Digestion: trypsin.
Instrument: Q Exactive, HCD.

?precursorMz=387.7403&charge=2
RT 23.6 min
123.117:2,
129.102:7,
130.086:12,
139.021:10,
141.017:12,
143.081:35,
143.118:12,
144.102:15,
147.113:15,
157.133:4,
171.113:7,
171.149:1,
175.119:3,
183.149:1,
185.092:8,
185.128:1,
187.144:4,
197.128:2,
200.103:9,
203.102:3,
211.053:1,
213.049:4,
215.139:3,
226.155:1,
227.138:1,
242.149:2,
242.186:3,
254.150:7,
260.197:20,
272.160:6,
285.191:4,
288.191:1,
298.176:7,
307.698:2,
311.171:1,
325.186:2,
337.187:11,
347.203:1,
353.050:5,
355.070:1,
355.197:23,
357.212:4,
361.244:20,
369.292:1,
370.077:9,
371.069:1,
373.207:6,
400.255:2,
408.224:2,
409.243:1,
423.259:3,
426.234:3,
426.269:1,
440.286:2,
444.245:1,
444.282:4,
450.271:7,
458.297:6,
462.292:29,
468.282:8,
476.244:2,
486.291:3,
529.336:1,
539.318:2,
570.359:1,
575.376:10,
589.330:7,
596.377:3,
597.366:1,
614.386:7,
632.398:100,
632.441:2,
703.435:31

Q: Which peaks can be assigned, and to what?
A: 129.10 is y1-H2O; 130.09 is y1-NH3; 143.08 is b2; 143.12 is internal GL-CO; 147.11 is y1; 171.11 is internal GL; 185.09 is internal TT-H2O; 187.14 is internal LT-CO; 197.13 is internal LT-H2O; 200.10 is b3; 203.10 is internal TT; 215.14 is internal LT; 242.15 is internal AGL; 242.19 is y2-H2O; 254.15 is internal GLT-H2O; 260.20 is y2; 272.16 is internal GLT; 288.19 is y5^2; 307.70 is y6-H2O^2; 361.24 is y3; 373.21 is internal GLTT; 444.28 is y4-H2O; 462.29 is y4; 575.38 is y5; 614.39 is y6-H2O; 632.40 is y6; 703.44 is y7

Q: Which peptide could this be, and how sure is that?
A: AAGLTTLK, probability 99%

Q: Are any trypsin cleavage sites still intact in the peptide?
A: None were missed.

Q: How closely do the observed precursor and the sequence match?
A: The deviation from the calculated m/z of 387.7396 is +1.7 ppm.